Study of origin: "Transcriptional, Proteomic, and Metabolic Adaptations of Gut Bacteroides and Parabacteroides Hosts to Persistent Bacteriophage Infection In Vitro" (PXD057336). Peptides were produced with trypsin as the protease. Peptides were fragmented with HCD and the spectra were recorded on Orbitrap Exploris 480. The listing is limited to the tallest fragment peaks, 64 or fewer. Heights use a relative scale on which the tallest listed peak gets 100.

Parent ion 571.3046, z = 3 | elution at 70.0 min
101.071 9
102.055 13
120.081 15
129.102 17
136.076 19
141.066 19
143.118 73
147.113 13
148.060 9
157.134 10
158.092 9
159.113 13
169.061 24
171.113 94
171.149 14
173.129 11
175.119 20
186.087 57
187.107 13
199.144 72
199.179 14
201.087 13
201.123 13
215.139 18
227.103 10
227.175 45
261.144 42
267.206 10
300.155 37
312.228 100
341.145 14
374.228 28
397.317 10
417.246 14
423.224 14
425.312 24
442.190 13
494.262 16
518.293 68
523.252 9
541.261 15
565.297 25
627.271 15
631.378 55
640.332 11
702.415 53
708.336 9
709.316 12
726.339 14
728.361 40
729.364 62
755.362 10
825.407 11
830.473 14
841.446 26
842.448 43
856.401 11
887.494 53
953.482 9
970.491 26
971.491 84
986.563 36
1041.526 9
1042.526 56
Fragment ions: 175.119 (y(1)), 417.246 (y(3)), 518.293 (y(4)), 631.378 (y(5)), 702.415 (y(6)), 830.473 (y(7)), 887.494 (y(8)), 986.563 (y(9)), 186.087 (b(2)), 627.271 (b(6)), 726.339 (b(7)), 825.407 (b(8)), 169.061 (b(2)-NH3), 708.336 (b(7)-H2O), 709.316 (b(7)-NH3), 158.092 (a(2)), 565.297 (precursor-H2O^3), 341.145 (int. NPE), 442.190 (int. PENT), 541.261 (int. PENTV), 640.332 (int. PENTVV), 101.071 (imm(Q)), 102.055 (imm(E))
Match: ANPENTVVGQAITLER
Reliability: 99%
Alternatives: none close
Mods: none
Molecular formula: C72H122N22O26
Monoisotopic mass: 1710.8901 Da
Mass error: +1.1 ppm
Share of listed intensity explained: 33%
Bonds covered: 10 of 15
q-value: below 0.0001
From protein: RagB/SusD family nutrient uptake outer membrane protein (DWX27_19525, A0AAQ0RR61)
Organism: Bacteroides intestinalis
Residues the ladder does not order: A1-N2, P3-T6, L14-E15
Further peaks fit a co-eluting peptide: VAELYAAFEK (2+), giving 147.113 (y(1)), 171.113 (b(2)), 300.155 (b(3)), 423.224 (y(3)), 494.262 (y(4)), 728.361 (y(6)), 841.446 (y(7)), 970.491 (y(8)), 1041.526 (y(9))